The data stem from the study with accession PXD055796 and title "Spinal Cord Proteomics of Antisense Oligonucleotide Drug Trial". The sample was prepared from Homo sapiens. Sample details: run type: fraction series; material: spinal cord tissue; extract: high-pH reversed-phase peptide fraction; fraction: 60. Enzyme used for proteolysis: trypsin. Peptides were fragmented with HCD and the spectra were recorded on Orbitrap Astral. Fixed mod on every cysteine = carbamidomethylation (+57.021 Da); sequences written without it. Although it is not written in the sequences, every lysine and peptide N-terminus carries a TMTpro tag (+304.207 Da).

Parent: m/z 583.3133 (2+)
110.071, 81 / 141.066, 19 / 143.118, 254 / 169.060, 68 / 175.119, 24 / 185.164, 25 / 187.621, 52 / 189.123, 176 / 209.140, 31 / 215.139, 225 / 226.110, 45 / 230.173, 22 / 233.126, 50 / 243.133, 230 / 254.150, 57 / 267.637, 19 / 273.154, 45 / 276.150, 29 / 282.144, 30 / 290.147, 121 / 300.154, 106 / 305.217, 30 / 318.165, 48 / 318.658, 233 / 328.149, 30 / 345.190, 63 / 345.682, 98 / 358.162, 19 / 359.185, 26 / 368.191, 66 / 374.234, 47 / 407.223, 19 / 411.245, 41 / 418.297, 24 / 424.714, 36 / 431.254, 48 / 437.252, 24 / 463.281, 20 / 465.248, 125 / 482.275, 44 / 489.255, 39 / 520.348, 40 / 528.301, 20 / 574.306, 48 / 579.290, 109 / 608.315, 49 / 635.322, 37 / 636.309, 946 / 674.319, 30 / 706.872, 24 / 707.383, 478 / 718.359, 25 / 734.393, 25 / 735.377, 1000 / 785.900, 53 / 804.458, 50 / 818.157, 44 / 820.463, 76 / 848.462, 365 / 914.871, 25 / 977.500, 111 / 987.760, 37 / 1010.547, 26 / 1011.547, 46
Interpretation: CNGVLEGI
Conf.: high, 99%
Mods: only the fixed ones
Chemical formula: C43[13C]7H85N11[15N]2O16S
Theoretical neutral mass: 1164.6133 Da
Intensity explained: 65%
Precursor neutral mass: 1164.612 Da
Peak identities: 189.123: y2, 215.139: internal LE-CO, 243.133: internal LE, 300.154: y3-H2O, 305.217: intact tag, 318.165: y3, 431.254: y4, 437.252: a1, 465.248: b1, 574.306: precursor-H2O²⁺, 579.290: b2, 608.315: a3, 636.309: b3, 707.383: a4, 718.359: b4-NH3, 735.377: b4, 820.463: a5, 848.462: b5, 977.500: b6